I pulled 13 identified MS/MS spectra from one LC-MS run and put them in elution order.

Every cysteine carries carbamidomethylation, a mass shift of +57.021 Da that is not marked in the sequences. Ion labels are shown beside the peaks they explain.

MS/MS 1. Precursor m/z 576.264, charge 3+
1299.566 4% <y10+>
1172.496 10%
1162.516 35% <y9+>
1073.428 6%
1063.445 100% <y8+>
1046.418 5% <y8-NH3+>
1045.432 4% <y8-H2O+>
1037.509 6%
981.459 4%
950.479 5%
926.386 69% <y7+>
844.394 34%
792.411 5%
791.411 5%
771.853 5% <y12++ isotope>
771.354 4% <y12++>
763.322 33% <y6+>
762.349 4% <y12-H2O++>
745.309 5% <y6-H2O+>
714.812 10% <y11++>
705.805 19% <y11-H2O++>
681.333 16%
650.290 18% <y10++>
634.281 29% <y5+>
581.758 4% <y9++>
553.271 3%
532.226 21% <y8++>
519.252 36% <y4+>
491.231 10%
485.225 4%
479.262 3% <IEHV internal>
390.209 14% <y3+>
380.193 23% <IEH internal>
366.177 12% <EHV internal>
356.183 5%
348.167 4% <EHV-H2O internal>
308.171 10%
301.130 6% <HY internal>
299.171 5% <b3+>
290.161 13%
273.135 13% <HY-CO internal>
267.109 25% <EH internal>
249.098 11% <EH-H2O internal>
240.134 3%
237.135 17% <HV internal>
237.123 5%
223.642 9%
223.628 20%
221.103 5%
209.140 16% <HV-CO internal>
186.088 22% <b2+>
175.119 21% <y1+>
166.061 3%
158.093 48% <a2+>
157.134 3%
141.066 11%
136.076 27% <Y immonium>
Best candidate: NAIEHVHYEDENTR
Probability correct: 0.99

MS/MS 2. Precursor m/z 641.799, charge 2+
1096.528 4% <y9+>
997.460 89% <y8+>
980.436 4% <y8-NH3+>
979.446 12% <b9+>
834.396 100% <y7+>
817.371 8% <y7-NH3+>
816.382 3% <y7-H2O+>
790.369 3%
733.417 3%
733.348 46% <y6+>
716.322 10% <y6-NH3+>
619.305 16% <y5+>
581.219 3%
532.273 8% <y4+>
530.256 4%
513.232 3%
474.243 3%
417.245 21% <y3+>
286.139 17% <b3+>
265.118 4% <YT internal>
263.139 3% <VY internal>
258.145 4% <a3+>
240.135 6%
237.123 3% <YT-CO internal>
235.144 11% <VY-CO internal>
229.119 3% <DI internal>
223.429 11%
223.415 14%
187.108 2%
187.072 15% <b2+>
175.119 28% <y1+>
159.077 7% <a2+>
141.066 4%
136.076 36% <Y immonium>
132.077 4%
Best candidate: ADVYTNSDIER
Probability correct: 0.99

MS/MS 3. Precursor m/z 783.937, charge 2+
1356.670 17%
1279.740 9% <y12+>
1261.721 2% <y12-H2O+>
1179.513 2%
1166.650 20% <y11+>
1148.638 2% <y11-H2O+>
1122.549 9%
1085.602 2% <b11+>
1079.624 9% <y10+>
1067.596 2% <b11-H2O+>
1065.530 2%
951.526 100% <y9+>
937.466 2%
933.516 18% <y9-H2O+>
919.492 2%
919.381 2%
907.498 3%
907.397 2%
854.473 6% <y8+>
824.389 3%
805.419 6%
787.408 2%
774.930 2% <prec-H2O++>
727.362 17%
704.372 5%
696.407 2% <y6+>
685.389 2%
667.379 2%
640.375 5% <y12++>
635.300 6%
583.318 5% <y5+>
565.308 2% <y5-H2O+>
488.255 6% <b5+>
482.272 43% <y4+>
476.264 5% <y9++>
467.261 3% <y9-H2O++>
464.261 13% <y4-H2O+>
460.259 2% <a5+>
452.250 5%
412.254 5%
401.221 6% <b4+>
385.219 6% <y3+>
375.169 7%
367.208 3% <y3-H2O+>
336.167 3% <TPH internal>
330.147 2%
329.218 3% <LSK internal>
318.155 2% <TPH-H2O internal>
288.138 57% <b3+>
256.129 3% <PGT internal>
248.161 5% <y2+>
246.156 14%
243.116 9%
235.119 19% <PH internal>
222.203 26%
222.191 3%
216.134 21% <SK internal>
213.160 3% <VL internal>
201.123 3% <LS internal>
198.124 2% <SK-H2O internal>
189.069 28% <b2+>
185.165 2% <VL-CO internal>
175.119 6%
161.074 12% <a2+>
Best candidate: GMVLSKPGTITPHTK
Probability correct: 0.99
Likely also present: IPPHGQIYSVNDAR, charge 2, m/z 783.90; its peaks: 175.119 y1+, 246.156 y2+, 824.389 y7+, 1065.530 y9+, 1122.549 y10+, 1356.670 y12+

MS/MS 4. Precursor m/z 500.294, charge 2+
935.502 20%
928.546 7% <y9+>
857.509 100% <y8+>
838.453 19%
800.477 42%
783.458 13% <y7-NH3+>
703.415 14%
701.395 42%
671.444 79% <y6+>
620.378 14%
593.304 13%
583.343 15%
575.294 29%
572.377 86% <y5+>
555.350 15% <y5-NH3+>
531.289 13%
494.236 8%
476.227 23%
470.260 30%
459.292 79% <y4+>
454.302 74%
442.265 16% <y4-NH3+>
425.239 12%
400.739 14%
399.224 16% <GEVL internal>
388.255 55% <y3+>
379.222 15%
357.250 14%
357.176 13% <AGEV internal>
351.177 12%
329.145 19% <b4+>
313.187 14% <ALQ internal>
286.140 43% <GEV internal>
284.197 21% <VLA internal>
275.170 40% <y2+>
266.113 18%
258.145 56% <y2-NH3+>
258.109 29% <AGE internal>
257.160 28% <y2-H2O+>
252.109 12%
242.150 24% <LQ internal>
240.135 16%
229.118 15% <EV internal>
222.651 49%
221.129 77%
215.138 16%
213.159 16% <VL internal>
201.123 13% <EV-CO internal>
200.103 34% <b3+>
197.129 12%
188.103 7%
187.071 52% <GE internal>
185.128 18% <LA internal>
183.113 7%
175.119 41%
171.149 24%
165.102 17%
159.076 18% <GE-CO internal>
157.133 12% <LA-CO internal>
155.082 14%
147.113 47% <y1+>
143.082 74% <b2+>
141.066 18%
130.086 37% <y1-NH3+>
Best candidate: AAGEVLALQK
Probability correct: 0.99

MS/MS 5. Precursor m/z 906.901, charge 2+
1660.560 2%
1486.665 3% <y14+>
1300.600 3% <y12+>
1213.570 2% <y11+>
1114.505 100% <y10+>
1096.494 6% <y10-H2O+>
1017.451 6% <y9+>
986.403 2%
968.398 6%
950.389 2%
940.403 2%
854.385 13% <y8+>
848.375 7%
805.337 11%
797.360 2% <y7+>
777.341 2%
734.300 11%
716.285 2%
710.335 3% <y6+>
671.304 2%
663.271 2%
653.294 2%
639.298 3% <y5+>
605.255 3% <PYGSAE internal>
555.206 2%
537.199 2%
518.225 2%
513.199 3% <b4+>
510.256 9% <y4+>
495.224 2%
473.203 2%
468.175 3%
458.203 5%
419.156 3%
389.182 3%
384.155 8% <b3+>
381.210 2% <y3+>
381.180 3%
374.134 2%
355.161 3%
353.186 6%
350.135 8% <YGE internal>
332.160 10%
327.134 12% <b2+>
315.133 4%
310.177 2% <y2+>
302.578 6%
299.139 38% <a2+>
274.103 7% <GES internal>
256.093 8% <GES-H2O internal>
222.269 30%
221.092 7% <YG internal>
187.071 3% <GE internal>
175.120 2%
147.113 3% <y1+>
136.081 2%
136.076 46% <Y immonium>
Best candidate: YYGESVPYGSAEEAYK
Probability correct: 0.99

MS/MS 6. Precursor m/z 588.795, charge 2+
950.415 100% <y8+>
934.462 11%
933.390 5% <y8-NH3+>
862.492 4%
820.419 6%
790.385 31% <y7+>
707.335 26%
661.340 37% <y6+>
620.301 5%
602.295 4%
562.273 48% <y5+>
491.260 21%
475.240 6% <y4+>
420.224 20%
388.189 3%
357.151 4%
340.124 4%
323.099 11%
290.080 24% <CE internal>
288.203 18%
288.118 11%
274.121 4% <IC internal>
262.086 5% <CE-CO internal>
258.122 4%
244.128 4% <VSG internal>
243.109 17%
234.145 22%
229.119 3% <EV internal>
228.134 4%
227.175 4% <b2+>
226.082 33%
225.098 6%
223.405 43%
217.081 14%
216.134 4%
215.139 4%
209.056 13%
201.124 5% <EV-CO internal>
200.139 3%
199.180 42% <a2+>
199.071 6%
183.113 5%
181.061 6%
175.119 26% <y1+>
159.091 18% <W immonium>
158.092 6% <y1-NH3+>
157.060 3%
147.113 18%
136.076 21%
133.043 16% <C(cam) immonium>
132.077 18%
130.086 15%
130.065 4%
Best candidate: LICEVSGGWR
Probability correct: 0.99

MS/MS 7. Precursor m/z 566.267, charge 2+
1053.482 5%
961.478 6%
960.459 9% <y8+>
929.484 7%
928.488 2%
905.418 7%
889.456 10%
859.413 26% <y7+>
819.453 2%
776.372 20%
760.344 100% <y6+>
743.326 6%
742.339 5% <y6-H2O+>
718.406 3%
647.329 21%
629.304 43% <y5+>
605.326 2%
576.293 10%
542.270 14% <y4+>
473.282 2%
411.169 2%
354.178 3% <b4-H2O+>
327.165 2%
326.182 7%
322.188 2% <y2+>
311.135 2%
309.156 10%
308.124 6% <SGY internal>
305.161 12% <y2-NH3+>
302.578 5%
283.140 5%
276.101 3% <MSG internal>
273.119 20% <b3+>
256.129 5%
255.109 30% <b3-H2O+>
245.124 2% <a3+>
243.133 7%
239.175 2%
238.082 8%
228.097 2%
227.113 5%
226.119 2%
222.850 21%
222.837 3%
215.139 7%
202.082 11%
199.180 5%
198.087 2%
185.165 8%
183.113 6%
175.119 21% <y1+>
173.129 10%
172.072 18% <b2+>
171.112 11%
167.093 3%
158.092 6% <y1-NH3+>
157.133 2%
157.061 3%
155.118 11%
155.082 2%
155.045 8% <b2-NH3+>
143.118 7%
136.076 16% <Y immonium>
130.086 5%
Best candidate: GNTVMSGYFR
Probability correct: 0.99

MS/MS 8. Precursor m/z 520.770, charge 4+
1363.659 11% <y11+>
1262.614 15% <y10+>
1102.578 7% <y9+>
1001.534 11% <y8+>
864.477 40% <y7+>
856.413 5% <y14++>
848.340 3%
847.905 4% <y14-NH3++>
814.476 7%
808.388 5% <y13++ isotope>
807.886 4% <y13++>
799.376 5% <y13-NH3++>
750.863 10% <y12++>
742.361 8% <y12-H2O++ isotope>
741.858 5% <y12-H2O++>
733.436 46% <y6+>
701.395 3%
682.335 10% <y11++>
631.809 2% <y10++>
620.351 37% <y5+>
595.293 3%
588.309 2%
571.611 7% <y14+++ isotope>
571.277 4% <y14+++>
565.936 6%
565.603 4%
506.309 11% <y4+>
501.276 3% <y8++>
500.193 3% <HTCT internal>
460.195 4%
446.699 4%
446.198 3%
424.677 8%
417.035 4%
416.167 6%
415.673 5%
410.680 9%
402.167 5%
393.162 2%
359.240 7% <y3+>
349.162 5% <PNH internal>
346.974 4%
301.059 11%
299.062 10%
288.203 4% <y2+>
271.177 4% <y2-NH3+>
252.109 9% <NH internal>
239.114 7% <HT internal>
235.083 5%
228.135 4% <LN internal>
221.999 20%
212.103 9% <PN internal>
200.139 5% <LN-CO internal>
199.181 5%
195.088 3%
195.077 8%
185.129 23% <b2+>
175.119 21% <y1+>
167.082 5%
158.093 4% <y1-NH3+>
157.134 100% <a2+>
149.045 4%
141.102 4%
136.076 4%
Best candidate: AIIAPNHTCTHMLNFALR
Probability correct: 0.99

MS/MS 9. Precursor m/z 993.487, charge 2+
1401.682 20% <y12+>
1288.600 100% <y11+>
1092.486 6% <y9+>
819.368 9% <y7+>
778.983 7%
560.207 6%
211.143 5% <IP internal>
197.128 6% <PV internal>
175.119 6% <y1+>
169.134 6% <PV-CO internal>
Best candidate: GEEGLVIPVCLPSEAMER
Probability correct: 0.90

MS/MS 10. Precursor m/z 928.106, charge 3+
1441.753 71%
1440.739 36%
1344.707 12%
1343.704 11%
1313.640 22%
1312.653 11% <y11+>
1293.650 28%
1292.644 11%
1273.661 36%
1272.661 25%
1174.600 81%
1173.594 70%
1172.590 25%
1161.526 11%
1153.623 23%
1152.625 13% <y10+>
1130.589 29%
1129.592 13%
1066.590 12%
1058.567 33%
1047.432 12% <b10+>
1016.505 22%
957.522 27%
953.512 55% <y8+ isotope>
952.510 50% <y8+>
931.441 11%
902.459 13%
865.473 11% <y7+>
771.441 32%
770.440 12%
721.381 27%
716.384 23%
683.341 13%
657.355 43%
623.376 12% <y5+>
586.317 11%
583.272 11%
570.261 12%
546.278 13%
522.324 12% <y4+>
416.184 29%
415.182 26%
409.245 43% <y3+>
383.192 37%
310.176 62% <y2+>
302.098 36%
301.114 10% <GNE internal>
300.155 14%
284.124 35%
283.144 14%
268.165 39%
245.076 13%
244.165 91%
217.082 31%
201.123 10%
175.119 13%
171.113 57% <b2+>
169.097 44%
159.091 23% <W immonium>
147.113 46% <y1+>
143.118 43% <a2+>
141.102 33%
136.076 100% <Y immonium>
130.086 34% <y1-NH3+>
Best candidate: AVSSESWGNELYFCSLSNQTIVYK
Probability correct: 0.90

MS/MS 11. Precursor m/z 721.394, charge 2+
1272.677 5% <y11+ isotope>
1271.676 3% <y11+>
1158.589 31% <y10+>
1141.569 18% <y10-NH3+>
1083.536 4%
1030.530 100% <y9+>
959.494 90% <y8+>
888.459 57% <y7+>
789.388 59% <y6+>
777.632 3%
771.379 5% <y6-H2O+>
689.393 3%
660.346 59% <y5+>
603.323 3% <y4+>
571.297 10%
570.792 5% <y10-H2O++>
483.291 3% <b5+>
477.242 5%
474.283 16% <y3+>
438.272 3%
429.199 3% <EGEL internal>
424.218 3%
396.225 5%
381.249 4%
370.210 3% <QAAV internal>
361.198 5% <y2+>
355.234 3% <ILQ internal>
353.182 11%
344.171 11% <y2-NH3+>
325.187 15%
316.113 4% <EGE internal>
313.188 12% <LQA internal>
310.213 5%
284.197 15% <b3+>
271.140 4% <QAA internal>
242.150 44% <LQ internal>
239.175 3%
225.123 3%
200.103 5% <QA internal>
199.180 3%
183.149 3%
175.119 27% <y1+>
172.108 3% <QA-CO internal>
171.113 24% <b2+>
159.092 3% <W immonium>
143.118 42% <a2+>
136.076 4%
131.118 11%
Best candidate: GILQAAVEGELWR
Probability correct: 0.99

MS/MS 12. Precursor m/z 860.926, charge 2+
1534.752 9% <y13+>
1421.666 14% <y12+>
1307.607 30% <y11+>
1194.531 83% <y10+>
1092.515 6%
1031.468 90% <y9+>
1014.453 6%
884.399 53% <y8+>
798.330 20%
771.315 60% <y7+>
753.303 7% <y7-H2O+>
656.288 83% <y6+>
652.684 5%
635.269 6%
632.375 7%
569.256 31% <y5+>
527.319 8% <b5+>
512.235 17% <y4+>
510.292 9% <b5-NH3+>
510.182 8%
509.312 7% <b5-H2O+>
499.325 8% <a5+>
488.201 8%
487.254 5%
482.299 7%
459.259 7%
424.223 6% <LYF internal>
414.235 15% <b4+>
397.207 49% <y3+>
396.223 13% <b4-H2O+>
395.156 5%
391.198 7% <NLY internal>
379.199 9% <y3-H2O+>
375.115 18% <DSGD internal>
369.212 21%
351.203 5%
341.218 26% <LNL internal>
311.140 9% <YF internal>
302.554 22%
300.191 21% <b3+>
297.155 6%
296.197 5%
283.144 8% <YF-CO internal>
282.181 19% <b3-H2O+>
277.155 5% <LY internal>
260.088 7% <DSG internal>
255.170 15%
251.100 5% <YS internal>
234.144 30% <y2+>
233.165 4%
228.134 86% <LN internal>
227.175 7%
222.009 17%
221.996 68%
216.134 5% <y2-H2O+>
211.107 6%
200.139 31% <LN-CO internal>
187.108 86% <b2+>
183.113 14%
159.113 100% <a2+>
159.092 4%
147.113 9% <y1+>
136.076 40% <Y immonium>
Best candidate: SVLNLYFLDSGDYSK
Probability correct: 0.99

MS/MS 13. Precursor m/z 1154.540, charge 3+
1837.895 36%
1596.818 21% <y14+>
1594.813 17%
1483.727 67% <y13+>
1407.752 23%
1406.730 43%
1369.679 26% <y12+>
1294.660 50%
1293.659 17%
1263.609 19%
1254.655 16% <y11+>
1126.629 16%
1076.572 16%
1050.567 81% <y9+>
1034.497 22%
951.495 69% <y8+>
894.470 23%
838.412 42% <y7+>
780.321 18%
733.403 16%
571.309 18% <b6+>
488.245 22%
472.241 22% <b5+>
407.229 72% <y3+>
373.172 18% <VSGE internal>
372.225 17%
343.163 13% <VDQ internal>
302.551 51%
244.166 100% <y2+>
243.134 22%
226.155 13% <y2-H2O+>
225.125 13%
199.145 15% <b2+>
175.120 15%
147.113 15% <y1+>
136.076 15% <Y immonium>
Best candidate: VVSGEVDQSDSSFLDDGQINDGFVLTCVAYPK
Probability correct: 0.90

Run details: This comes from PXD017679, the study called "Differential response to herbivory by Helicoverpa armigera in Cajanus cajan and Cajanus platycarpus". This one is from Cajanus cajan. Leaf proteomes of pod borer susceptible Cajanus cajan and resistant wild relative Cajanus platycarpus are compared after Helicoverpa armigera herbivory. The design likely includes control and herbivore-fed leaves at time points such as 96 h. Experimental condition: material: leaf. The proteins underwent trypsin digestion. The data come from Q Exactive HF.